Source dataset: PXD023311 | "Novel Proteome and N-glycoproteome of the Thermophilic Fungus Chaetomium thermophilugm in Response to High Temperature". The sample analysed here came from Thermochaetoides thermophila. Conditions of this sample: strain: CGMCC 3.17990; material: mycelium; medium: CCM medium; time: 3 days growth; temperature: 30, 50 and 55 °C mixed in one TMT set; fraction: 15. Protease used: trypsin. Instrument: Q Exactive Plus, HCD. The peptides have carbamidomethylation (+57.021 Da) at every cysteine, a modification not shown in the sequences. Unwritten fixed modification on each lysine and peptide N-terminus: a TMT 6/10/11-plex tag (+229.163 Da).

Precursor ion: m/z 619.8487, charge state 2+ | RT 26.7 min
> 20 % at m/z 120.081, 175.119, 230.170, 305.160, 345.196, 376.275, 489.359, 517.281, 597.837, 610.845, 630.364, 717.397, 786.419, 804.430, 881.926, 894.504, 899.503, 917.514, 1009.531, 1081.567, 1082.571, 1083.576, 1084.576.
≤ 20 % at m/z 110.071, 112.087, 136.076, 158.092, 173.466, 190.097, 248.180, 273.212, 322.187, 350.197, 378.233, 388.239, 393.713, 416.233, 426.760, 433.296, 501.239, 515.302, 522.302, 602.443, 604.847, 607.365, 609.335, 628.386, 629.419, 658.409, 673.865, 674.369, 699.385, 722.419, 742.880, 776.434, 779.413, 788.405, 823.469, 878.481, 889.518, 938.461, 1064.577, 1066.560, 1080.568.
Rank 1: DATLSSIFR - secure, 99%
Modified residues: only the fixed ones; Formula: C52[13C]4H92N13[15N]O17; Explained intensity: 51%; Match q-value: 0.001; Protein's organism: Chaetomium thermophilum; Precursor neutral mass: 1237.683 Da; Residues whose order the peaks leave open: none
Assignments: 175.12 y1, 322.19 y2, 522.30 y4, 609.34 y5, 722.42 y6, 823.47 y7, 894.50 y8, 345.20 b1, 416.23 b2, 517.28 b3, 630.36 b4, 717.40 b5, 804.43 b6, 917.51 b7, 1064.58 b8, 158.09 y1-NH3, 305.16 y2-NH3, 699.39 b5-H2O, 786.42 b6-H2O, 899.50 b7-H2O, 388.24 a2, 776.43 a6, 889.52 a7, 610.85 precursor-H2O++, 112.09 imm R-NH3, 120.08 imm F, 230.17 whole tag